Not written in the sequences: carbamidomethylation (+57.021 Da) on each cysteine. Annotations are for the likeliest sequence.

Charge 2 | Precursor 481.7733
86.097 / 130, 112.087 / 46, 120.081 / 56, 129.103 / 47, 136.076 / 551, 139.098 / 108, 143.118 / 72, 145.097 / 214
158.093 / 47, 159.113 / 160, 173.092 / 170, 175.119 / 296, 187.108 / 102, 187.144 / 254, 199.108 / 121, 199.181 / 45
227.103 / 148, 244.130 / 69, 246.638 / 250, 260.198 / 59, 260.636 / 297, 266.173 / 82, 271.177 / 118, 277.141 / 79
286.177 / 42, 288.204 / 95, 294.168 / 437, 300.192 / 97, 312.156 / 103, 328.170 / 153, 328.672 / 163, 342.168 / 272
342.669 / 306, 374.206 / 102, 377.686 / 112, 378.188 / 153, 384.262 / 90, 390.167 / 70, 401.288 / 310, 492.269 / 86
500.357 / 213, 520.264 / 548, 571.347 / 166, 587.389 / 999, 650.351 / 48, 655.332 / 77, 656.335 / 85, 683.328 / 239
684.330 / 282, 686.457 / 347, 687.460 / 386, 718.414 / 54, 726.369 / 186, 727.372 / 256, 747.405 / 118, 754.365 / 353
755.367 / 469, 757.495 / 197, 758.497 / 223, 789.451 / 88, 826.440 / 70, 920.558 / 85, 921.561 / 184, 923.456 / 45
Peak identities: y(1) +R (175.119); y(2) +I (288.204); y(3) +I (401.288); y(4) +V (500.357); y(5) +S (587.389); y(1)-NH3 (158.093); y(2)-NH3 (271.177); y(3)-NH3 (384.262); b(3)-CH4SO (312.156); Imm-L/I (86.097); Imm-R-NH3 (112.087)
Top candidate: VM[+15.9949]ESVIIR [very strong]
Modified residues: oxidation on M2 | Error: +5.6 ppm | Share of listed intensity explained: 21% | Backbone bonds with an ion: 5 of 7

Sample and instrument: The sample originates from Borreliella burgdorferi. The sample: run type: fraction series; strain: B31-5A4; extract: total proteome, high pH reversed-phase fractionation; fraction: fraction 2.